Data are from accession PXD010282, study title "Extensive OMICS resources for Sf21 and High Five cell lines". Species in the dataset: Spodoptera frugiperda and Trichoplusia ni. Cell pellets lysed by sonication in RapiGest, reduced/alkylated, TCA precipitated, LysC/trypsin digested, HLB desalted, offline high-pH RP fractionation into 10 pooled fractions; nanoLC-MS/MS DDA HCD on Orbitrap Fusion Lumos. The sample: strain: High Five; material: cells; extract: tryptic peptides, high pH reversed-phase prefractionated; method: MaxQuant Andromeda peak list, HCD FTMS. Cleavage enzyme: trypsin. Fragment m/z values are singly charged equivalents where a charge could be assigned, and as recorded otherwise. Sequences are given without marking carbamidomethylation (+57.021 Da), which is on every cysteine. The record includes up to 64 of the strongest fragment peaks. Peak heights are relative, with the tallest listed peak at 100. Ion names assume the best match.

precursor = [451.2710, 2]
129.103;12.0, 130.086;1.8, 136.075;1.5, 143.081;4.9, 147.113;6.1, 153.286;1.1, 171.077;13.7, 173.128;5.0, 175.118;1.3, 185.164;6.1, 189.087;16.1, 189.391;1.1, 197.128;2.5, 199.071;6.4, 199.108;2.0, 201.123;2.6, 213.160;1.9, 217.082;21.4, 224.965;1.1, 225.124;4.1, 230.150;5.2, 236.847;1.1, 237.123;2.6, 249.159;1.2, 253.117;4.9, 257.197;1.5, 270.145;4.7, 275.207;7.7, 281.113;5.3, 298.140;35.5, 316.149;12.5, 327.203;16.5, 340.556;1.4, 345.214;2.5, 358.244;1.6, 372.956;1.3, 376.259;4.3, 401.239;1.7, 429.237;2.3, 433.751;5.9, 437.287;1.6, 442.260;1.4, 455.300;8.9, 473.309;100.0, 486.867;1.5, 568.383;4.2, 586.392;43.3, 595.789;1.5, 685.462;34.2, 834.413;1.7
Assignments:
147.113: y1+ +K
275.207: y2+ +K
376.259: y3+ +T
473.309: y4+ +P
586.392: y5+ +I
685.462: y6+ +V
217.082: b2+ +N(deam)T
316.149: b3+ +V
429.237: b4+ +I
129.103: y1-H2O+
130.086: y1-NH3+
257.197: y2-H2O+
358.244: y3-H2O+
455.300: y4-H2O+
568.383: y5-H2O+
199.071: b2-H2O+
298.140: b3-H2O+
189.087: a2+
401.239: a4+
442.260: p-H2O++
173.128: int TV-CO
185.164: int VI-CO
199.108: int PT
201.123: int TV
213.160: int VI
230.150: int TK
327.203: int PTK
Ranked matches:
  N(deam)TVIPTKK (98%)
Modifications: deamidation on N1
Formula: C40H72N10O13
Calculated monoisotopic mass: 900.5280 Da
Precursor error: -0.6 ppm
Matched intensity: 84%
Cleavages seen: 6 of 7
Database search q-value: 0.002
Precursor neutral mass: 900.527 Da
Order not fixed by the main ion series: N1-T2